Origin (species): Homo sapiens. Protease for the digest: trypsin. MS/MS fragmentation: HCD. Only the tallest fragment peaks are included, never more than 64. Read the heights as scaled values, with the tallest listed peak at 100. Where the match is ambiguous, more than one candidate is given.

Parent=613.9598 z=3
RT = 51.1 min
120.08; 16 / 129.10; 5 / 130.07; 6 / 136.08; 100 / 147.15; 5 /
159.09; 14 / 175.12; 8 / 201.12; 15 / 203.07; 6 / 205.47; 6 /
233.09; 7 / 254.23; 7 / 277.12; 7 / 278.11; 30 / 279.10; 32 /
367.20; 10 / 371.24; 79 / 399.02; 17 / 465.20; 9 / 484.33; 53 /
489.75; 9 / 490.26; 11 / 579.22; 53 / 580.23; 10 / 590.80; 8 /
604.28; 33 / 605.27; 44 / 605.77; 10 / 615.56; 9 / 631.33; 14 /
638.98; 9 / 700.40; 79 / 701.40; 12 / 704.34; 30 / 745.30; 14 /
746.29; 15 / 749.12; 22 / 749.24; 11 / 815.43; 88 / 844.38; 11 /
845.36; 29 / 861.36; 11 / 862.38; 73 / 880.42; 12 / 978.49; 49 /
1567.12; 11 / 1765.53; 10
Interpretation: YNWDPSVYDSELPVR
Estimated probability: 0.99
Elemental formula: C84H118N20O27
Monoisotopic mass: 1838.8475 Da
Error: +5.5 ppm
Cleavages seen: 8 of 14
Organism: Homo sapiens
Order not shown by the fragments: Y1-N2, W3-D4, P5-V7, S10-E11, P13-V14
Ions assigned: 136.08 (immonium Y), 815.43 (y7), 371.24 (y3), 700.40 (y6), 862.38 (b7), 484.33 (y4), 579.22 (b4), 978.49 (y8), 279.10 (YD internal), 278.11 (b2), 159.09 (immonium W), 745.30 (b6-18), 631.33 (y11^2), 490.26 (y8^2 M+1), 489.75 (y8^2), 175.12 (y1), 203.07 (DS internal)